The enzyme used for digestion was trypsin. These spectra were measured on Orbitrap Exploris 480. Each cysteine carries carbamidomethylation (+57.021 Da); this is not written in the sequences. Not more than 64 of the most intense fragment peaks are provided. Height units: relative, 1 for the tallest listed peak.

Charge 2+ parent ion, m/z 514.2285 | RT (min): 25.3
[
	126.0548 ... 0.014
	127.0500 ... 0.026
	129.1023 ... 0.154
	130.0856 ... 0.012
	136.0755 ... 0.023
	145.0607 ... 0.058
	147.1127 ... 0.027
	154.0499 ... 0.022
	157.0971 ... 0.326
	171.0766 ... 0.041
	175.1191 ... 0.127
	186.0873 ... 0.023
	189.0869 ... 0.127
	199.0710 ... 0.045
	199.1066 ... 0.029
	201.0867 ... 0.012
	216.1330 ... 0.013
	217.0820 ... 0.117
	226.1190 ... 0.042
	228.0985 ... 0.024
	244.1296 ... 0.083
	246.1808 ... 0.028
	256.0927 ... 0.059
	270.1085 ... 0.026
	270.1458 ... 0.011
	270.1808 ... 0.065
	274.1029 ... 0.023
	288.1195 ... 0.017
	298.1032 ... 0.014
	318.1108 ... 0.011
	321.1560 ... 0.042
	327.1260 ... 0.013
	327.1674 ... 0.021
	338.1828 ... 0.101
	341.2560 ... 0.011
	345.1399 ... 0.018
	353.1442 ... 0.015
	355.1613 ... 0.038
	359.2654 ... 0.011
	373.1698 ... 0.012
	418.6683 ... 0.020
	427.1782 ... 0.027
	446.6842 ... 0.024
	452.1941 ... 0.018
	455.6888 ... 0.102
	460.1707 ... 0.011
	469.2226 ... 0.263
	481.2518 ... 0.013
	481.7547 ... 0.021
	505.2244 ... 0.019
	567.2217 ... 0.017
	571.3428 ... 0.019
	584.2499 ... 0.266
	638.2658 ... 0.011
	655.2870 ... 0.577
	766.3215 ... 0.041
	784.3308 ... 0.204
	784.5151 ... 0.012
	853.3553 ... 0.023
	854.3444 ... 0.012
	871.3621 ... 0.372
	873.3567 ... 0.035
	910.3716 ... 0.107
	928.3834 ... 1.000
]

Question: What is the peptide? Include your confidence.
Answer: VGSEADMYR
Est. probability: 99%

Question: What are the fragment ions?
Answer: 127.05 internal GS-H2O; 129.10 a_2; 136.08 immonium Y; 145.06 internal GS; 157.10 b_2; 175.12 y_1; 189.09 internal SE-CO; 199.07 internal SE-H2O; 201.09 internal EA; 216.13 a_3; 217.08 internal SE; 226.12 b_3-H2O; 244.13 b_3; 256.09 internal GSE-H2O; 270.11 internal SEA-H2O; 274.10 internal GSE; 288.12 internal SEA; 318.11 internal ADM; 321.16 y_2-NH3; 338.18 y_2; 345.14 internal GSEA; 355.16 b_4-H2O; 373.17 b_4; 427.18 y_7-H2O^2+; 452.19 y_3-NH3; 455.69 y_8-H2O^2+; 469.22 y_3; 505.22 parent-H2O^2+; 567.22 y_4-NH3; 584.25 y_4; 638.27 y_5-NH3; 655.29 y_5; 766.32 y_6-H2O; 784.33 y_6; 871.36 y_7; 910.37 y_8-H2O; 928.38 y_8

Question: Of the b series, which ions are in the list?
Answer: b2, b3 and b4.

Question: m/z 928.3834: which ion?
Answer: That's y_8 at m/z 928.3834, in other words the last 8 residues (GSEADMYR), charge 1+.

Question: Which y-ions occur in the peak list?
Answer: y1, y2, y3, y4, y5, y6, y7 and y8.